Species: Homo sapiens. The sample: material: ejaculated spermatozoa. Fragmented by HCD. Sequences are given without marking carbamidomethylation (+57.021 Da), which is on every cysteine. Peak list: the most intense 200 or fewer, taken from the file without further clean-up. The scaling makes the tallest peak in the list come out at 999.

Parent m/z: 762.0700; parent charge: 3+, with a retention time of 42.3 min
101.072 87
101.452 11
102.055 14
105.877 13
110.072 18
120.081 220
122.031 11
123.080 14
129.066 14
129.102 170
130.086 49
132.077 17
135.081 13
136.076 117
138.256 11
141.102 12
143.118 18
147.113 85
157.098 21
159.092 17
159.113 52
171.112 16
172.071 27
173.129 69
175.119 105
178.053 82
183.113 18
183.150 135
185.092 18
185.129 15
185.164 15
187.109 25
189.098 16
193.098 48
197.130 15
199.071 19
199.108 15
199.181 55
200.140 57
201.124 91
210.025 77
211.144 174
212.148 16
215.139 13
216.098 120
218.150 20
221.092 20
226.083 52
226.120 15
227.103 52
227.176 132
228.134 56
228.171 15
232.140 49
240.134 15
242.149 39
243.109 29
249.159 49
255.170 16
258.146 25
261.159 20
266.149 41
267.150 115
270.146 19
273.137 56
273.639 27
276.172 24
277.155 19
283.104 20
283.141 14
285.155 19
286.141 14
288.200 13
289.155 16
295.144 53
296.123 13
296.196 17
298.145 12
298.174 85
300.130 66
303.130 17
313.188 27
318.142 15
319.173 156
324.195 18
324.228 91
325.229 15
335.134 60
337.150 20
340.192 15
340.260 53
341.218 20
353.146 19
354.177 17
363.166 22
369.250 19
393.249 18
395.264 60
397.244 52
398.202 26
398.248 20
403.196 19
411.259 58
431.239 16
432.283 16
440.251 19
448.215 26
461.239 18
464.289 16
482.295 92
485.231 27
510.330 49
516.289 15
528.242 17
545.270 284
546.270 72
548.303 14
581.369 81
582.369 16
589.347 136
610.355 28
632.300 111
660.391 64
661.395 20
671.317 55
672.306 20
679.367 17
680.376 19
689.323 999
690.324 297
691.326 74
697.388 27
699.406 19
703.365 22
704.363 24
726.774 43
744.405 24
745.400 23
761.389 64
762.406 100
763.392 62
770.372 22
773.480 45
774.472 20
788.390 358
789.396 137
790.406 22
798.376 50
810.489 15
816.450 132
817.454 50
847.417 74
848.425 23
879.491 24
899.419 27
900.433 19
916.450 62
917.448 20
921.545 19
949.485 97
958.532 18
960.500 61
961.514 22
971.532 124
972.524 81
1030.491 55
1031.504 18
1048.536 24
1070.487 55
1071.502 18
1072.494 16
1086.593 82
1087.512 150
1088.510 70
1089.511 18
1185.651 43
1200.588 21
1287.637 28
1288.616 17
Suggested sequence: VSPLLASQSLSIGNQVGSPESGR as its M+1 isotope
Posterior probability: 90%
Mods: none | Chemical formula: C96H163N29O35 | Theoretical neutral mass: 2282.1866 Da | Bond coverage: 17 of 22
Fragment assignments: imm Q at 101.072 | imm E at 102.055 | int VG-CO at 129.102 | int IG-CO at 143.118 | int VG at 157.098 | a2 at 159.113 | int IG at 171.112 | int GN at 172.071 | int SL-CO at 173.129 | y1 at 175.119 | int SL-H2O at 183.113 | int PL-CO at 183.150 | int SP at 185.092 | int LA at 185.129 | b2 at 187.109 | int PE-CO at 199.108 | int LL-CO at 199.181 | int QV-CO at 200.140 | int SL at 201.124 | int PL at 211.144 | int PL iso1 at 212.148 | y4-NH3²⁺ at 216.098 | int PE at 227.103 | int LL at 227.176 | int QV at 228.134 | y2 at 232.140 | int SIG-H2O at 240.134 | int NQ at 243.109 | int SIG at 258.146 | b3-H2O at 266.149 | y5²⁺ at 273.137 | y5²⁺ iso1 at 273.639 | int IGN at 285.155 | int SPL at 298.174 | int GNQ at 300.130 | int SQS at 303.130 | y3 at 319.173 | int PLL at 324.228 | int PLL iso1 at 325.229 | a4 at 369.250 | int PLLA at 395.264 | b4 at 397.244 | b4 iso1 at 398.248 | int SPLL at 411.259 | y4 at 448.215 | int PLLAS at 482.295 | b5 at 510.330 | y5-NH3 at 528.242 | y5 at 545.270 | y5 iso1 at 546.270 | b6 at 581.369 | b6 iso1 at 582.369 | int PLLASQ at 610.355 | y6 at 632.300 | y7-H2O at 671.317 | y7 at 689.323 | y7 iso1 at 690.324 | y7 iso2 at 691.326 | y8-H2O at 770.372 | y8 at 788.390 | y8 iso1 at 789.396 | y8 iso2 at 790.406 | y9-NH3 at 899.419 | y9 at 916.450 | y9 iso1 at 917.448 | y10 at 1030.491 | y11-NH3 at 1070.487 | y11 at 1087.512 | y11 iso1 at 1088.510 | y11 iso2 at 1089.511 | y12 at 1200.588 | y13 at 1287.637